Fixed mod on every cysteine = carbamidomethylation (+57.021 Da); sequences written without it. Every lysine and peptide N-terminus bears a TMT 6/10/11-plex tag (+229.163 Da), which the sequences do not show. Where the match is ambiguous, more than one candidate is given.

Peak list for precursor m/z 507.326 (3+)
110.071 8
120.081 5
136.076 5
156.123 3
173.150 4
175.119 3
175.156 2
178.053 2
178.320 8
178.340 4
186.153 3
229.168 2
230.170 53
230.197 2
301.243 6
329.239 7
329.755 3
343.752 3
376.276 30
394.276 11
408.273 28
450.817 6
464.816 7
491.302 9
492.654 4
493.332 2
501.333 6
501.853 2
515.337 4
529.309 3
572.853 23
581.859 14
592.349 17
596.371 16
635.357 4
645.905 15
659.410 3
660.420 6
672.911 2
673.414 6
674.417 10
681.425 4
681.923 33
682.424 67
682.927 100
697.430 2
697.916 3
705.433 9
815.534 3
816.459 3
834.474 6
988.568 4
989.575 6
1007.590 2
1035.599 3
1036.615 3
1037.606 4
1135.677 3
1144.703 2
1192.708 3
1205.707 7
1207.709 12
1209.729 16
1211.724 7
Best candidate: VKEITDK
Certainty: confident
Modified residues: only the fixed ones | Formula: C60[13C]12H125N12[15N]3O19 | Intensity explained: 35% | Bonds covered: 6 of 6 | Neutral mass: 1518.956 Da
Peak annotations: [(230.170, "whole tag"), (301.243, "a1"), (329.239, "b1"), (343.752, "b2^2+"), (376.276, "y1"), (408.273, "b3^2+"), (464.816, "b4^2+"), (491.302, "y2"), (515.337, "b5^2+"), (572.853, "b6^2+"), (592.349, "y3"), (596.371, "y6^2+"), (705.433, "y4"), (815.534, "b3"), (816.459, "y5-H2O"), (834.474, "y5"), (1144.703, "b6")]

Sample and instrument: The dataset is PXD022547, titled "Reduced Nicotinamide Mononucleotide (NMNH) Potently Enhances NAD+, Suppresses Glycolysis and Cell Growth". The sample is from Homo sapiens. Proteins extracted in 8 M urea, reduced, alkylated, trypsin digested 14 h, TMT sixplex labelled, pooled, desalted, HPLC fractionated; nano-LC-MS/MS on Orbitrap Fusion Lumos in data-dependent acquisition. Sample details: material: cultured cells. Cleavage enzyme: trypsin. Which instrument and fragmentation? Orbitrap Fusion Lumos and HCD.